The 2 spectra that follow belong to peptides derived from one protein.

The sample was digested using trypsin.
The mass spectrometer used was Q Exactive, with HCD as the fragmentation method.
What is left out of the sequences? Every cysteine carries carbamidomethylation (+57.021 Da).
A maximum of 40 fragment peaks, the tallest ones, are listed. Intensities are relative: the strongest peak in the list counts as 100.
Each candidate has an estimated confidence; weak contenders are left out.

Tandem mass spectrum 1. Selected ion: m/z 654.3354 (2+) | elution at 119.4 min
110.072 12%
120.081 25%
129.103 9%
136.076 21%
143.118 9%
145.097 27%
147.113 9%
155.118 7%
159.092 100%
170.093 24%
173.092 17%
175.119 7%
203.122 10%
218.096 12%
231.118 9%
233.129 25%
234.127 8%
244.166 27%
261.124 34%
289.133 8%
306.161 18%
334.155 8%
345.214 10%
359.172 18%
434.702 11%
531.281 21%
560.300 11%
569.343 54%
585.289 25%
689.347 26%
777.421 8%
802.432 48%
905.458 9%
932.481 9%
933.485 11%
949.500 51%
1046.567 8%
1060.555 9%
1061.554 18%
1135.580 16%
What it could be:
1) TAWFLEQSTPK [high, 99%]
Marked peaks: 147.113 [y1], 244.166 [y2], 345.214 [y3], 560.300 [y5], 689.347 [y6], 802.432 [y7], 949.500 [y8], 1135.580 [y9], 173.092 [b2], 359.172 [b3], 129.103 [y1-H2O], 932.481 [y8-NH3], 145.097 [a2], 306.161 [int WF-CO], 334.155 [int WF], 120.081 [immonium F], 159.092 [immonium W]

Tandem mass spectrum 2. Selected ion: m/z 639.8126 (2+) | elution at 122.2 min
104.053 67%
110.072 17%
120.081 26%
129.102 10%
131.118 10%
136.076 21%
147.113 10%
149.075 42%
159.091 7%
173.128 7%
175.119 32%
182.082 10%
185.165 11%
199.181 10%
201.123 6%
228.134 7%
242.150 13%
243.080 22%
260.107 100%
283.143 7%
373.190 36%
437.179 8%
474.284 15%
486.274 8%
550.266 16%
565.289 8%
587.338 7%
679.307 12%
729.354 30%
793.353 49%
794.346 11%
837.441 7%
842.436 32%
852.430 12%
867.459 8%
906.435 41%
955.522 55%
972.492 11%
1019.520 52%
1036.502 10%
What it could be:
1) MQLLNELM[+15.9949]DR [high, 99%]
Marked peaks: 175.119 [y1], 437.179 [y3], 550.266 [y4], 679.307 [y5], 793.353 [y6], 906.435 [y7], 1019.520 [y8], 260.107 [b2], 373.190 [b3], 486.274 [b4], 729.354 [b6], 842.436 [b7], 955.522 [y8-CH4SO], 565.289 [y9-H2O++], 243.080 [b2-NH3], 228.134 [int LN], 242.150 [int QL], 104.053 [immonium M]

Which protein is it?
Nucleolar protein 6 (NOL6, A0A8V0Y6V2, Gallus gallus).

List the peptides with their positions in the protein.
TAWFLEQSTPK (354-364), MQLLNELMDR (567-576).

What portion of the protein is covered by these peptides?
Out of 1225 residues, 21; that is 2%.